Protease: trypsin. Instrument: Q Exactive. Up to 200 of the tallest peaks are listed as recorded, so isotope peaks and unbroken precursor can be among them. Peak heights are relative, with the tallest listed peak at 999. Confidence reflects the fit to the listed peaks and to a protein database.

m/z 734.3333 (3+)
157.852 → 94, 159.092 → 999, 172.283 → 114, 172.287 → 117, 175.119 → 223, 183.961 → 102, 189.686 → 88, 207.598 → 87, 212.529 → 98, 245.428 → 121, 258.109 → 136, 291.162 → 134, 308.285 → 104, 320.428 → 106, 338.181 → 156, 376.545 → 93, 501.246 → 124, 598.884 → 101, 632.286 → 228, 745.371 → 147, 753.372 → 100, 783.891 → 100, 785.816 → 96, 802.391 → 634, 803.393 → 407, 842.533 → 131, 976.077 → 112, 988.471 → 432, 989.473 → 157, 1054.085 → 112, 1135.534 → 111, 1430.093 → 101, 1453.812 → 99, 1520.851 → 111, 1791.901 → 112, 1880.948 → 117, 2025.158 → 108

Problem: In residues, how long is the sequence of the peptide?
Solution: Residues: 17.

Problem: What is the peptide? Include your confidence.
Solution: FQC(cam)LAEESTFWGLMYYR - 99%

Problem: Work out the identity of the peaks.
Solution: imm(W) = 159.092; y1 = 175.119; y2 = 338.181; y3 = 501.246; y4 = 632.286; y5 = 745.371; y6 = 802.391; y6 isotope = 803.393; y7 = 988.471; y7 isotope = 989.473; y8 = 1135.534

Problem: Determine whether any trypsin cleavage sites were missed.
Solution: None.

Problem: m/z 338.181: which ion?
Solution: The ion y2 accounts for m/z 338.181: the last 2 residues (YR), charge 1+.